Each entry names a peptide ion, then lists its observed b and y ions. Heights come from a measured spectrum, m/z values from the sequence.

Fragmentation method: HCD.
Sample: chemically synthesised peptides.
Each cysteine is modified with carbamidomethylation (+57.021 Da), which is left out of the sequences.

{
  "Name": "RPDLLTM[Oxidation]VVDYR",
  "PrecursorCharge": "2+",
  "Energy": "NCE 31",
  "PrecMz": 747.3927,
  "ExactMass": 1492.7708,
  "ions": [[175.119, 6, "y1"], [254.161, 7, "b2"], [338.182, 100, "y2"], [369.188, 14, "b3"], [482.272, 3, "b4"], [651.346, 2, "y5"], [1041.576, 1, "b9"], [1125.597, 7, "y9"], [1156.603, 34, "b10"], [1240.624, 2, "y10"], [1337.677, 2, "y11"]]
}

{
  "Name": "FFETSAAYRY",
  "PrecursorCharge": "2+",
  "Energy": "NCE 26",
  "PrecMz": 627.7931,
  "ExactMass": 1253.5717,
  "ions": [[182.081, 1, "y1"], [295.144, 44, "b2"], [338.182, 5, "y2"], [416.203, 1, "y7^2"], [424.187, 15, "b3"], [480.725, 1, "y8^2"], [501.246, 13, "y3"], [525.234, 5, "b4"], [537.256, 2, "b9^2"], [554.259, 2, "y9^2"], [572.283, 19, "y4"], [612.266, 1, "b5"], [643.320, 23, "y5"], [683.304, 1, "b6"], [730.352, 38, "y6"], [754.341, 1, "b7"], [831.400, 66, "y7"], [960.442, 100, "y8"], [1073.505, 1, "b9"], [1107.510, 13, "y9"]]
}

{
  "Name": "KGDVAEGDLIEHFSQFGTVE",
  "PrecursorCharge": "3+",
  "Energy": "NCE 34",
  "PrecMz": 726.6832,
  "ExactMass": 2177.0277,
  "ions": [[148.060, 100, "y1"], [186.124, 3, "b2"], [247.129, 53, "y2"], [301.151, 10, "b3"], [348.177, 2, "y3"], [386.677, 2, "b8^2"], [400.219, 7, "b4"], [471.256, 8, "b5"], [552.266, 3, "y5"], [600.299, 9, "b6"], [632.812, 30, "b12^2"], [657.320, 4, "b7"], [706.346, 20, "b13^2"], [749.862, 26, "b14^2"], [772.347, 16, "b8"], [813.892, 45, "b15^2"], [885.431, 12, "b9"], [887.426, 19, "b16^2"], [915.936, 18, "b17^2"], [966.460, 9, "b18^2"], [998.515, 6, "b10"], [1015.995, 2, "b19^2"], [1127.558, 10, "b11"], [1264.617, 4, "b12"]]
}

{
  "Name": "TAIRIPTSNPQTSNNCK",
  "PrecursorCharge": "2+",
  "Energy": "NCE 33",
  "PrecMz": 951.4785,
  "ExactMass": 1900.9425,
  "ions": [[147.113, 6, "y1"], [307.143, 36, "y2"], [442.277, 26, "b4"], [535.229, 17, "y4"], [555.361, 21, "b5"], [622.261, 21, "y5"], [723.309, 19, "y6"], [840.494, 12, "b8"], [948.420, 36, "y8"], [954.537, 100, "b9"], [1179.648, 16, "b11"], [1280.696, 16, "b12"], [1347.596, 14, "y12"], [1367.728, 15, "b13"], [1481.771, 15, "b14"], [1595.814, 20, "b15"]]
}

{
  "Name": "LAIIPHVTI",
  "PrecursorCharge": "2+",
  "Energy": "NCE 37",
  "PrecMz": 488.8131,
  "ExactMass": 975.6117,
  "ions": [[132.102, 5, "y1"], [185.128, 85, "b2"], [233.150, 9, "y2"], [298.213, 21, "b3"], [323.208, 1, "b6^2"], [332.218, 4, "y3"], [411.297, 1, "b4"], [423.266, 1, "b8^2"], [469.277, 33, "y4"], [508.349, 1, "b5"], [566.330, 100, "y5"], [645.408, 1, "b6"], [679.414, 13, "y6"], [792.498, 2, "y7"], [863.535, 3, "y8"]]
}

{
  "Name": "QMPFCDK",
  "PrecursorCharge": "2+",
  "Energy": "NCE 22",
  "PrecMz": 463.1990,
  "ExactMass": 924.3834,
  "ions": [[147.113, 4, "y1"], [260.106, 18, "b2"], [262.140, 3, "y2"], [333.649, 98, "y5^2"], [399.170, 1, "y6^2"], [422.170, 9, "y3"], [569.239, 8, "y4"], [666.292, 100, "y5"], [779.285, 1, "b6"], [797.332, 2, "y6"]]
}